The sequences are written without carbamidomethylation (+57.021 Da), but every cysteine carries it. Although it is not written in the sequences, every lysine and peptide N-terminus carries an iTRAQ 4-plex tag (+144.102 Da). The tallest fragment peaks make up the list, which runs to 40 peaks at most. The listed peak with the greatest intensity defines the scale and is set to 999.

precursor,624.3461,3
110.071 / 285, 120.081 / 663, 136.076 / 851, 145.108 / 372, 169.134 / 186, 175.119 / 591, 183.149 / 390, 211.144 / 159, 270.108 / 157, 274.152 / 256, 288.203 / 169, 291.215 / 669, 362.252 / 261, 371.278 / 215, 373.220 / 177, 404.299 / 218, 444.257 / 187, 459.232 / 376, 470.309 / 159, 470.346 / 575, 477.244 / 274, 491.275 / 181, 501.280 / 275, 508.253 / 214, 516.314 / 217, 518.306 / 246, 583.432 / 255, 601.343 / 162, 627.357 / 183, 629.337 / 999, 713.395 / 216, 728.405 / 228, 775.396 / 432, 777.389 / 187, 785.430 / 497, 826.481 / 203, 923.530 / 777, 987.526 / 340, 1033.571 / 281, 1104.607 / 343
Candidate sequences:
1) EVAGQVGVPLQDLM(+15.99)VR: very high, 99%
Molecular formula: C78[13C]3H139N22[15N]O25S
Calculated mass: 1870.0104 Da
Error: +3.2 ppm
Bond coverage: 10 of 15
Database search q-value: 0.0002
Precursor neutral mass: 1870.016 Da
Ion assignments:
y1 175.119
y6 777.389
y8 987.526
b1 274.152
b2 373.220
b3 444.257
b4 501.280
b5 629.337
b6 728.405
b7 785.430
y4-CH4SO 470.309
y6-CH4SO 713.395
y7-CH4SO 826.481
y8-CH4SO 923.530
a5 601.343
tag ion 145.108

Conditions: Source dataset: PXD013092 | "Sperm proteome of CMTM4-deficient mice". The sample derives from Mus musculus. The sample: material: sperm; itraq mix: Cmtm4 knockout and wild type. Enzymatic digestion was performed using trypsin. Mass spectrometer: Q Exactive.